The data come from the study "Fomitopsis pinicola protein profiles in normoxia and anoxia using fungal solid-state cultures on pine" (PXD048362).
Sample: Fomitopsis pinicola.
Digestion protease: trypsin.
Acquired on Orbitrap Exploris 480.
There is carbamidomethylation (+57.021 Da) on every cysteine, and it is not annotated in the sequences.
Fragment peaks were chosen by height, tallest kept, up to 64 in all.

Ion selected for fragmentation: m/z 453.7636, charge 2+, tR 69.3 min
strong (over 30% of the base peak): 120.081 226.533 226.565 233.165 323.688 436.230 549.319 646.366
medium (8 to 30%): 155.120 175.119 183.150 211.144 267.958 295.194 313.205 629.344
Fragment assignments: 175.119 y1 +R; 436.230 y3 +FN; 549.319 y4 +L; 646.366 y5 +P; 323.688 y5++; 629.344 y5-NH3; 233.165 a2; 183.150 LP-CO internal; 211.144 LP internal; 120.081 immonium F
Assignment: FLPLFNR
Probability correct: 98%
Elemental formula: C45H67N11O9
Calculated monoisotopic mass: 905.5123 Da
Matched intensity: 71%
Cleavages seen: 4 of 6
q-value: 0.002
Source protein: sphingolipid C(9)-methyltransferase (FOMPIDRAFT_1044244, S8F2T0)
Order not fixed by the main ion series: F1-L2, F5-N6